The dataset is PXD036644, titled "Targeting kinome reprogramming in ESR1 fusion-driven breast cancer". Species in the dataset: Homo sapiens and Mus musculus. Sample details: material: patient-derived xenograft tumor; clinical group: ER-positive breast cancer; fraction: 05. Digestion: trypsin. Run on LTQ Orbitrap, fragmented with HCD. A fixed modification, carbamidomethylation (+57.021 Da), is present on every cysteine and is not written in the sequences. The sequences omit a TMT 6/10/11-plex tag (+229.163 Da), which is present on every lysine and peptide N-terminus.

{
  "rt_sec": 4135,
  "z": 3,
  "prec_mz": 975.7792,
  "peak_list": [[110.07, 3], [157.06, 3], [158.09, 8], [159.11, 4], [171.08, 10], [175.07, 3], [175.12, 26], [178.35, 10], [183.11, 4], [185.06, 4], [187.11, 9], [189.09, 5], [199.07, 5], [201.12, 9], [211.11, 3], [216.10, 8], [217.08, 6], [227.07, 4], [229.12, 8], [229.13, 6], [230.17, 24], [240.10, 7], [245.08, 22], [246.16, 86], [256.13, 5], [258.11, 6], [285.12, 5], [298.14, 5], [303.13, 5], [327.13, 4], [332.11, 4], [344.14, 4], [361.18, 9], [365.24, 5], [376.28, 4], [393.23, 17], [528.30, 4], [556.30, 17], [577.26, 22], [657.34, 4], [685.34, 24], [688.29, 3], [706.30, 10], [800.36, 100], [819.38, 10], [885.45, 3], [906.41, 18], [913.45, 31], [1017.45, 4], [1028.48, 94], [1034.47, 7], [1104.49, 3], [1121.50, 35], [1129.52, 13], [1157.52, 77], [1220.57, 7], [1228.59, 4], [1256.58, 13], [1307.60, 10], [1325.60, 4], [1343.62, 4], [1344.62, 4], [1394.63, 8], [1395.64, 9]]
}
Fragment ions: {"y1": 175.12, "y2": 246.16, "y3": 361.18, "y5": 577.26, "y6": 706.30, "y7": 819.38, "y8": 906.41, "y9": 1034.47, "y10": 1121.50, "y11": 1220.57, "y12": 1307.60, "y13": 1394.63, "b1": 393.23, "b2": 556.30, "b3": 685.34, "b4": 800.36, "b5": 913.45, "b6": 1028.48, "b7": 1157.52, "b8": 1256.58, "b9": 1343.62, "y1-NH3": 158.09, "y2-NH3": 229.13, "y6-H2O": 688.29, "y9-NH3": 1017.45, "b9-H2O": 1325.60, "a1": 365.24, "a2": 528.30, "a3": 657.34, "a5": 885.45, "a7": 1129.52, "a8": 1228.59, "int(SS-H2O)": 157.06, "int(VS-CO)": 159.11, "int(ST-H2O)": 171.08, "int(SS)": 175.07, "int(SL-H2O)": 183.11, "int(VS)": 187.11, "int(ST)": 189.09, "int(ES-H2O)": 199.07, "int(SL)": 201.12, "int(SQ)": 216.10, "int(ES)": 217.08, "int(ED-H2O)": 227.07, "int(DL)": 229.12, "int(ED)": 245.08, "int(SQS-H2O)": 285.12, "int(SQS)": 303.13, "int(SED)": 332.11, "int(DLD)": 344.14, "cleaved tag": 230.17, "b9 M+1": 1344.62, "y13 M+1": 1395.64}
Rank 1: YYEDLDEVSSTSSVSQSLESEDAR 0.99
PTMs: only the fixed ones | Precursor mass error: -3.1 ppm | Matched intensity: 94% | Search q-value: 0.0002 | From protein: Nuclear pore complex protein Nup214 (NUP214, P35658) | Protein positions: 977-1000 | Precursor neutral mass: 2924.316 Da